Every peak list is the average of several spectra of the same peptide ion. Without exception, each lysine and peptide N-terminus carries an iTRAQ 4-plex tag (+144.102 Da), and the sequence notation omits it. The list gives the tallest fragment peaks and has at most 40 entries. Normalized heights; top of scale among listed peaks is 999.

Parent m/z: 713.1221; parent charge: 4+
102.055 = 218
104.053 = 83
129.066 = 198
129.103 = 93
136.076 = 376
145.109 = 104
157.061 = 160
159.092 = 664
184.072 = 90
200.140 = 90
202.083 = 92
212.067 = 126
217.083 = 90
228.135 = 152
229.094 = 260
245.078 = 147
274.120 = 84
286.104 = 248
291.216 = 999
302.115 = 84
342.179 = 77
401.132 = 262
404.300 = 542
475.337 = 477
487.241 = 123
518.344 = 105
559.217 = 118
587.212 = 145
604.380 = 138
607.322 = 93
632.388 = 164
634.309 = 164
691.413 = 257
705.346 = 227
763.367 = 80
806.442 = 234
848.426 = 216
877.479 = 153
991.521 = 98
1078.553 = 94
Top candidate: SLGGSTSNINLNNINSMNELNNLK [0.60]
Fragment ions:
102.055 = 218 Imm-E
104.053 = 83 Imm-M
129.066 = 198 unknown
129.103 = 93 unknown
136.076 = 376 unknown
145.109 = 104 whole tag
157.061 = 160 unknown
159.092 = 664 unknown
184.072 = 90 GGS-H2O internal
200.140 = 90 unknown
202.083 = 92 GGS internal
212.067 = 126 unknown
217.083 = 90 unknown
228.135 = 152 LGG internal
229.094 = 260 unknown
245.078 = 147 unknown
274.120 = 84 unknown
286.104 = 248 unknown
291.216 = 999 y1
302.115 = 84 unknown
342.179 = 77 NIN internal
401.132 = 262 unknown
404.300 = 542 y2
475.337 = 477 unknown
487.241 = 123 unknown
518.344 = 105 y3
559.217 = 118 unknown
587.212 = 145 unknown
604.380 = 138 unknown
607.322 = 93 unknown
632.388 = 164 y4
634.309 = 164 unknown
691.413 = 257 unknown
705.346 = 227 unknown
763.367 = 80 unknown
806.442 = 234 unknown
848.426 = 216 b8
877.479 = 153 unknown
991.521 = 98 unknown
1078.553 = 94 unknown

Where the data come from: The specimen is from Plasmodium falciparum. Peptides were fragmented with HCD.